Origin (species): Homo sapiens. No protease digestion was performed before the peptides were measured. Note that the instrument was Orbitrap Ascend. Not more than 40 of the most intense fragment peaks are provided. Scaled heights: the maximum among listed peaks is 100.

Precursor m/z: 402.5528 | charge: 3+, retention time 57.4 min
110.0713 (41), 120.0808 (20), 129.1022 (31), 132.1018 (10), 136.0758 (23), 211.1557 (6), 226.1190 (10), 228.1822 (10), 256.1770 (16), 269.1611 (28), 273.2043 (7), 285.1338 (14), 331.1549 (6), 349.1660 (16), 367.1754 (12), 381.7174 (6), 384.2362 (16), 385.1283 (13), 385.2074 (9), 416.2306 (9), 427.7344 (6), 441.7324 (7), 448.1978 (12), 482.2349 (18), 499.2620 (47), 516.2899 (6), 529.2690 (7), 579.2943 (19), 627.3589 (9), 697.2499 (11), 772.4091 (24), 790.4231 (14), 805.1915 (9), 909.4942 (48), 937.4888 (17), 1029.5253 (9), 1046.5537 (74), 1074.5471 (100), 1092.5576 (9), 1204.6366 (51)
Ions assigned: 110.0713 is Imm-H; 120.0808 is b(2)-NH3^2+; 132.1018 is y(1); 136.0758 is Imm-Y; 228.1822 is a(2); 256.1770 is b(2); 269.1611 is y(2); 285.1338 is int. FH; 384.2362 is b(3); 416.2306 is y(3); 448.1978 is int. YFH; 482.2349 is b(4)-NH3; 499.2620 is b(4); 529.2690 is b(8)-NH3^2+; 579.2943 is y(4); 627.3589 is b(5); 772.4091 is b(6)-H2O; 790.4231 is b(6); 909.4942 is a(7); 937.4888 is b(7); 1046.5537 is a(8); 1074.5471 is b(8)
Peptide: RVQDKYFHI (almost certain)
Monoisotopic mass: 1204.6353 Da; Error: +1.1 ppm; Protein match: Actin-binding LIM protein 2 (ABLIM2, Q6H8Q1); Residues: 37-45; Species: Homo sapiens; Neutral mass: 1204.637 Da; Order not fixed by the main ion series: R1-V2